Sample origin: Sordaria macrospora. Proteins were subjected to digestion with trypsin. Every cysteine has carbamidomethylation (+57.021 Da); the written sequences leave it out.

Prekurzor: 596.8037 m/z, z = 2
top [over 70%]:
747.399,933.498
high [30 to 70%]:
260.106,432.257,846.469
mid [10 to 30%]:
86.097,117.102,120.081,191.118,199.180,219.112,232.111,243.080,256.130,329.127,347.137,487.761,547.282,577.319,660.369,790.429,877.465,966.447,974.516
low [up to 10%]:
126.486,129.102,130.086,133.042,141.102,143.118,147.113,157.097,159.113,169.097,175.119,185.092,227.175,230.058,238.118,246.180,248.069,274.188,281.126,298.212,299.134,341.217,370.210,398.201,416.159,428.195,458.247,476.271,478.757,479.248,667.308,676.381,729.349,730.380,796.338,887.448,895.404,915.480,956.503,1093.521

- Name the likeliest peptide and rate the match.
  VCSVSIDGTVR (prob. 0.99)

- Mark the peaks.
  m/z 175.119: y(1)
m/z 274.188: y(2)
m/z 432.257: y(4)
m/z 547.282: y(5)
m/z 660.369: y(6)
m/z 747.399: y(7)
m/z 846.469: y(8)
m/z 933.498: y(9)
m/z 1093.521: y(10)
m/z 260.106: b(2)
m/z 347.137: b(3)
m/z 730.380: y(7)-NH3
m/z 915.480: y(9)-H2O
m/z 458.247: y(9)-H2O++
m/z 329.127: b(3)-H2O
m/z 428.195: b(4)-H2O
m/z 232.111: a(2)
m/z 230.058: internal CS-H2O
m/z 248.069: internal CS
m/z 86.097: imm. L/I
m/z 133.042: imm. C(cam)

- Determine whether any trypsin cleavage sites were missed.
  It has none.

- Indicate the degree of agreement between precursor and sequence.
  Computed m/z 596.8032, giving +0.9 ppm error.

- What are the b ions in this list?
  b2 and b3.

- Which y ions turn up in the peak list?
  y1, y2, y4, y5, y6, y7, y8, y9 and y10.